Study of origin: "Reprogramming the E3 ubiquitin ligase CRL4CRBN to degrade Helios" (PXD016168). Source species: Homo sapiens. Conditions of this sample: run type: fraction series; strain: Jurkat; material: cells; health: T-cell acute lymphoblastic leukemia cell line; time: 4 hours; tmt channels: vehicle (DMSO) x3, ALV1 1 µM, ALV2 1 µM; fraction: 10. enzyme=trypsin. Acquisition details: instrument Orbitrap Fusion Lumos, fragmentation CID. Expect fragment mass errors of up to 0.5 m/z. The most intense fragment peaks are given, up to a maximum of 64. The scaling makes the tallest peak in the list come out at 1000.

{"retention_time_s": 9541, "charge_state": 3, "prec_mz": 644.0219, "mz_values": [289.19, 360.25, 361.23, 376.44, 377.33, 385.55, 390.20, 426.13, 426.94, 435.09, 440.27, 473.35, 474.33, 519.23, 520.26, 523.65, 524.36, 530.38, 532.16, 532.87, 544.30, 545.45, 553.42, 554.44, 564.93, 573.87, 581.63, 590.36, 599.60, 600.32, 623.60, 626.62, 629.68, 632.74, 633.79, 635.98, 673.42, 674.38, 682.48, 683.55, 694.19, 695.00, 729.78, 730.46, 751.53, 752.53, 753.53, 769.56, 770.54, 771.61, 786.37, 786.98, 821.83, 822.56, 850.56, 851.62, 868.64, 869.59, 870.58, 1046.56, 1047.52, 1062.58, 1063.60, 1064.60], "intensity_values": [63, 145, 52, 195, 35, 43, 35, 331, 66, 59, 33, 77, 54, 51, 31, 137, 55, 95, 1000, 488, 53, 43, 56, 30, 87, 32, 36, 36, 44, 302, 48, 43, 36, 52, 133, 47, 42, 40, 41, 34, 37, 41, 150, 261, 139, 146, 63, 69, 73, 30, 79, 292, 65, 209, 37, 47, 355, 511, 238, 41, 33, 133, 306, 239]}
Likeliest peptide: (+229.16)-PLLESVPYEEALANR
P(correct): 0.99
Chemical formula: C84[13C]4H141N20[15N]O27
Monoisotopic mass: 1929.0410 Da
Precursor mass error: +1.5 ppm
Explained intensity: 39%
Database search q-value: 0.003
Source protein: Protein phosphatase 1 regulatory subunit 21 (PPP1R21, Q6ZMI0)
Location: 534-548
Stretches of unproven order: P1-L2, P7-Y8, N14-R15
Annotated peaks: 289.19 (y2), 360.25 (y3), 361.23 (y3 isotope), 440.27 (b2), 473.35 (y4), 532.16 (y9++), 544.30 (y5), 553.42 (b3), 564.93 (b8++), 673.42 (y6), 682.48 (b4), 729.78 (b11++), 751.53 (b5-H2O), 769.56 (b5), 850.56 (b6-H2O), 868.64 (b6), 869.59 (b14-H2O++), 1062.58 (y9)